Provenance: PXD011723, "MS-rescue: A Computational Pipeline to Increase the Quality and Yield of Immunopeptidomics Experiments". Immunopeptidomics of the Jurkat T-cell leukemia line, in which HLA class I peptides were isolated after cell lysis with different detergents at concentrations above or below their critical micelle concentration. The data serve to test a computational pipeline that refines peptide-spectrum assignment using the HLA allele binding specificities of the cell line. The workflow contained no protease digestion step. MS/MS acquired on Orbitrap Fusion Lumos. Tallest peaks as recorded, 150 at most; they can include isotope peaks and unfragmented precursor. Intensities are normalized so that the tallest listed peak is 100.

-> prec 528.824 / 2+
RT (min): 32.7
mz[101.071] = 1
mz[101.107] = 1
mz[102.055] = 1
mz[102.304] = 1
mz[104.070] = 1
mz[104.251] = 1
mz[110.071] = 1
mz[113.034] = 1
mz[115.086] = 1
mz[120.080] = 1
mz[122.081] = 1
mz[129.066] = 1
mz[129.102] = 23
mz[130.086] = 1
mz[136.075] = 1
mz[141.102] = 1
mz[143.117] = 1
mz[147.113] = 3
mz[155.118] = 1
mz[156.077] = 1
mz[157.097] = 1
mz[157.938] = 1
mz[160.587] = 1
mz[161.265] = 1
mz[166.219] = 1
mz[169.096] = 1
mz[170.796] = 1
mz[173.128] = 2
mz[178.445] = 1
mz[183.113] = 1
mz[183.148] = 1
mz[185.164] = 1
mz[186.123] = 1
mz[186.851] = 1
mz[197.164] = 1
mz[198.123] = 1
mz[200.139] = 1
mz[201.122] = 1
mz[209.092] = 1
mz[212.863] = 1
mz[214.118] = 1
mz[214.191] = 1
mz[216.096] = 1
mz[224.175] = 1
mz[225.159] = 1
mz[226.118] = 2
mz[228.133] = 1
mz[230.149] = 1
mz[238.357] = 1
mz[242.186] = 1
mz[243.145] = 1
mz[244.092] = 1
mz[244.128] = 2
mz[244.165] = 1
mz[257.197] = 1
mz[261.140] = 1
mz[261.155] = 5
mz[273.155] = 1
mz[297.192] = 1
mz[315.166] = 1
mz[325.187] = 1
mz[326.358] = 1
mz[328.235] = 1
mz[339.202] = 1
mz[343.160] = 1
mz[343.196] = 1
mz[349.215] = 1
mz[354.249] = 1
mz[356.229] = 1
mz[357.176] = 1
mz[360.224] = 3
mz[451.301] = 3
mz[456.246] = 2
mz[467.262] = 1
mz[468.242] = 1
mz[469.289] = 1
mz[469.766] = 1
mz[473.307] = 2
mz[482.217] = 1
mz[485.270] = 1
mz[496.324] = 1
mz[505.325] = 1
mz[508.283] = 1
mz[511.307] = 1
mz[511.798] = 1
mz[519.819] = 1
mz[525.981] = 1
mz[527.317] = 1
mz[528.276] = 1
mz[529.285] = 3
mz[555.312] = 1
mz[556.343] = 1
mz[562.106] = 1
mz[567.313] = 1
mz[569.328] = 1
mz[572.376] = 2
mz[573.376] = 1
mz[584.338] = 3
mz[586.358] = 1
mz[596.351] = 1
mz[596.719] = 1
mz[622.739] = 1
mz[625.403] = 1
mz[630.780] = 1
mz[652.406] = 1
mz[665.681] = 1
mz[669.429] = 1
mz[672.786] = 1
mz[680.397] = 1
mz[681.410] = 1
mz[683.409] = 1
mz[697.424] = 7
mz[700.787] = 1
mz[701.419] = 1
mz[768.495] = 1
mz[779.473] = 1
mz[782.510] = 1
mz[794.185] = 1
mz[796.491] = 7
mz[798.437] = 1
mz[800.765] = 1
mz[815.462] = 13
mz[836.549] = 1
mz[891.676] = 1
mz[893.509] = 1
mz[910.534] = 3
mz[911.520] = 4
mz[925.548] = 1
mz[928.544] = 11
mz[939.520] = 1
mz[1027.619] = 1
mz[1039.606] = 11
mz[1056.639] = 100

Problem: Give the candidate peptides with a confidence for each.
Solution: KLNEVIVNK (99%)

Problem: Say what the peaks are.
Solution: 147.11 = y1; 261.16 = y2; 360.22 = y3; 473.31 = y4; 572.38 = y5; 701.42 = y6; 815.46 = y7; 928.54 = y8; 242.19 = b2; 356.23 = b3; 485.27 = b4; 584.34 = b5; 697.42 = b6; 349.22 = b6(2+); 796.49 = b7; 910.53 = b8; 129.10 = y1-18; 130.09 = y1-17; 243.15 = y2-18; 244.13 = y2-17; 343.20 = y3-17; 683.41 = y6-18; 798.44 = y7-17; 911.52 = y8-17; 224.18 = b2-18; 225.16 = b2-17; 339.20 = b3-17; 467.26 = b4-18; 468.24 = b4-17; 567.31 = b5-17; 680.40 = b6-17; 779.47 = b7-17; 893.51 = b8-17; 101.11 = a1; 214.19 = a2; 328.24 = a3; 556.34 = a5; 669.43 = a6; 768.50 = a7; 519.82 = p-18(2+); 1056.64 = p; 343.16 = internal-NEV; 357.18 = internal-LNE; 456.25 = internal-LNEV; 102.06 = imm. E; 573.38 = y5 13C

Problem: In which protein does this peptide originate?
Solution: Solute carrier family 12 member 6 (SLC12A6, Q9UHW9), residues 1089 to 1097.

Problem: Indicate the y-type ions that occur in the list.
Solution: y1, y2, y3, y4, y5, y6, y7 and y8.